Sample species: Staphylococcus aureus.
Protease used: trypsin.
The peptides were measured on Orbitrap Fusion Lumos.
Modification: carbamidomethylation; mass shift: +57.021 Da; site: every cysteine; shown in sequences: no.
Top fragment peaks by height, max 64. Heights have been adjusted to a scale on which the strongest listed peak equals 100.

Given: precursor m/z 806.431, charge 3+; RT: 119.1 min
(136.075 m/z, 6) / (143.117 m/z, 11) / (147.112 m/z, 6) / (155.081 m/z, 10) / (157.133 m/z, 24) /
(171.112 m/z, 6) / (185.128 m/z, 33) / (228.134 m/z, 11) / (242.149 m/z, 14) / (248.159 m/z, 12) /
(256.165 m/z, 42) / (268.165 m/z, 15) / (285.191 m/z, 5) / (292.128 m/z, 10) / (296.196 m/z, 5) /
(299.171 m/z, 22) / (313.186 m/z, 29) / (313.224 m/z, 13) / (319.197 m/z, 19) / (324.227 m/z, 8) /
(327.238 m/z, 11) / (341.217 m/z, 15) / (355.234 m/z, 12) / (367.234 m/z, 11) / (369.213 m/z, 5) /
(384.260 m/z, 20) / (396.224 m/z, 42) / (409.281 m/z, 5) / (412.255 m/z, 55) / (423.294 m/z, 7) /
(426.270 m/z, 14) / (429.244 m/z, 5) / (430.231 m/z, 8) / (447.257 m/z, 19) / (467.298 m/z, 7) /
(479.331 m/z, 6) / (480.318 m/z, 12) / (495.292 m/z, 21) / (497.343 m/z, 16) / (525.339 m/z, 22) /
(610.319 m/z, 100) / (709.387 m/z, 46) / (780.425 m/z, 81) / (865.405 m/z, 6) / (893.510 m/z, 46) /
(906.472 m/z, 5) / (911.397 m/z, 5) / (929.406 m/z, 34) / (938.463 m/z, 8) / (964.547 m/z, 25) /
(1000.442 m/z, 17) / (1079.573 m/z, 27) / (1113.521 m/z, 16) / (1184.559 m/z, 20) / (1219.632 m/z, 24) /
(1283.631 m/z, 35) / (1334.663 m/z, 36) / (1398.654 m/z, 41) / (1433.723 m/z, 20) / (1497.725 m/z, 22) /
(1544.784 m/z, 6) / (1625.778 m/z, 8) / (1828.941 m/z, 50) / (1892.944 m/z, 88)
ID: AIAVGIPGIQVDGM[Oxidation]DALAVYQATK
Confidence: 99%
Modifications: oxidation on M14; Chemical formula: C107H177N27O34S; Share of listed intensity explained: 83%; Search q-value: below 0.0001; Measured neutral mass: 2416.271 Da
Ions assigned: y5+ 610.319, y18+ 1892.944, y7+ 780.425, b5+ 412.255, y18-CH4SO+ 1828.941, y6+ 709.387, y8+ 893.510, int(PGIQ) 396.224, b3+ 256.165, y13+ 1398.654, y13-CH4SO+ 1334.663, y12+ 1283.631, b2+ 185.128, y10+ 1079.573, y9+ 964.547, a2+ 157.133, y12-CH4SO+ 1219.632, y14+ 1497.725, b6+ 525.339, int(GIQ) 299.171, int(PGIQV) 495.292, a5+ 384.260, y14-CH4SO+ 1433.723, y4+ 447.257, y3+ 319.197, a6+ 497.343, int(GIP) 268.165, int(IQV) 341.217, int(IQ) 242.149, y2+ 248.159, b4+ 355.234, int(AV-CO) 143.117, int(VGIP) 367.234, int(QV) 228.134, a4+ 327.238, int(PG) 155.081, int(YQ) 292.128, y15+ 1625.778, y4-NH3+ 430.231, y18-NH3++ 938.463, int(AV) 171.112, y1+ 147.112, immonium Y 136.075, y4-H2O+ 429.244